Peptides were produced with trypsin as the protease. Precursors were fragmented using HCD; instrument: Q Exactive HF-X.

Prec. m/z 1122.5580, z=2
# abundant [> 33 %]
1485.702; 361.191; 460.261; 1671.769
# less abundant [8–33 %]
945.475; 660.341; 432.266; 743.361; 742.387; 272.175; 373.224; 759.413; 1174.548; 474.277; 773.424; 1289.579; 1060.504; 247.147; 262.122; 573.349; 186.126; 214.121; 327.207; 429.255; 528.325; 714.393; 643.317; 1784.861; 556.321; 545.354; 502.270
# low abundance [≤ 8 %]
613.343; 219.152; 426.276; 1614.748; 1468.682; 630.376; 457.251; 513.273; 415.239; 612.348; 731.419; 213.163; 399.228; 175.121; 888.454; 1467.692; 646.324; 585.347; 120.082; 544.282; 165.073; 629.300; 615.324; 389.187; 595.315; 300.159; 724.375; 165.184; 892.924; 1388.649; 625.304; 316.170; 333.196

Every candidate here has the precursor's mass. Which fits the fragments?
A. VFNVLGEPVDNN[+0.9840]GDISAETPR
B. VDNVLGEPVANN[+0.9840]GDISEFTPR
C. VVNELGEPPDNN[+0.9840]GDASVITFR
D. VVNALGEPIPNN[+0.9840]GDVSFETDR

A

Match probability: 99%
Peak assignments: 175.121 y1, 272.175 y2, 373.224 y3, 502.270 y4, 660.341 y6, 773.424 y7, 888.454 y8, 945.475 y9, 1060.504 y10, 1174.548 y11, 1289.579 y12, 1388.649 y13, 1485.702 y14, 743.361 y14^2, 1614.748 y15, 1671.769 y16, 1784.861 y17, 892.924 y17^2, 247.147 b2, 361.191 b3, 460.261 b4, 573.349 b5, 759.413 b7, 643.317 y6-NH3, 1467.692 y14-H2O, 1468.682 y14-NH3, 556.321 b5-NH3, 613.343 b6-NH3, 742.387 b7-NH3, 219.152 a2, 333.196 a3, 432.266 a4, 545.354 a5, 731.419 a7, 186.126 internal-NV-CO, 213.163 internal-VL, 214.121 internal-NV, 262.122 internal-FN, 300.159 internal-LGE, 327.207 internal-NVL, 399.228 internal-VLGE, 474.277 internal-FNVL, 120.082 immonium F